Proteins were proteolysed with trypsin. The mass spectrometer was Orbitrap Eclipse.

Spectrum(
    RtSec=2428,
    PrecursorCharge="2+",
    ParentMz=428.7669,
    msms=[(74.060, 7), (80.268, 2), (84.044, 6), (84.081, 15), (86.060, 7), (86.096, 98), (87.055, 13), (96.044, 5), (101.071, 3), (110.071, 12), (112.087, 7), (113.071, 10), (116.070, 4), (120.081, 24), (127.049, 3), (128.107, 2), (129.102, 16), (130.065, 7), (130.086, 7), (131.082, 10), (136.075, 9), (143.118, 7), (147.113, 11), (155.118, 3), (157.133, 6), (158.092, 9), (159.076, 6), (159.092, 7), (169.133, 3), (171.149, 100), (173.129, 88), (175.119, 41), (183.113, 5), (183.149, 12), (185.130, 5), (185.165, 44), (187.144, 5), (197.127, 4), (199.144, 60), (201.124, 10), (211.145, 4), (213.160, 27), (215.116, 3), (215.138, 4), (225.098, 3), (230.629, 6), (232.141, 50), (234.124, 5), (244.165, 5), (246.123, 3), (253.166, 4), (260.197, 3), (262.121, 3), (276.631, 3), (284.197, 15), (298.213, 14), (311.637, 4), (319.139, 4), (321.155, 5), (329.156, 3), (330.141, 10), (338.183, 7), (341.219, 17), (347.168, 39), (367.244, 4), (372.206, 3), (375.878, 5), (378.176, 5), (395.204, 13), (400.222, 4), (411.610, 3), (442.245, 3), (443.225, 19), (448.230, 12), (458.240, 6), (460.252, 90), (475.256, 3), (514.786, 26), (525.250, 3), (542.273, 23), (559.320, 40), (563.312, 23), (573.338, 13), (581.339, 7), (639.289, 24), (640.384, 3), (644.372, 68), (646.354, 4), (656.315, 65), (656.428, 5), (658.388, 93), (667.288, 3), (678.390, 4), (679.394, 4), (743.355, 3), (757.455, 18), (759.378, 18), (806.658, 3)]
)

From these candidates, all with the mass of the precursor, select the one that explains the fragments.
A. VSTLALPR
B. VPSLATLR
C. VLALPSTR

Which one? C, VLALPSTR. Match counts for b and y ions: 2 for A, 3 for B and 8 for C.

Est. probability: 98%
Peak assignments: immonium T = 74.060, immonium L/I = 86.096, immonium R-NH3 = 112.087, y1-NH3 = 158.092, y1 = 175.119, a2 = 185.165, b2 = 213.160, y4(2+) = 230.629, b3 = 284.197, LAL internal = 298.213, y4-H2O = 442.245, y4-NH3 = 443.225, y4 = 460.252, y5 = 573.338, y6 = 644.372, y7 = 757.455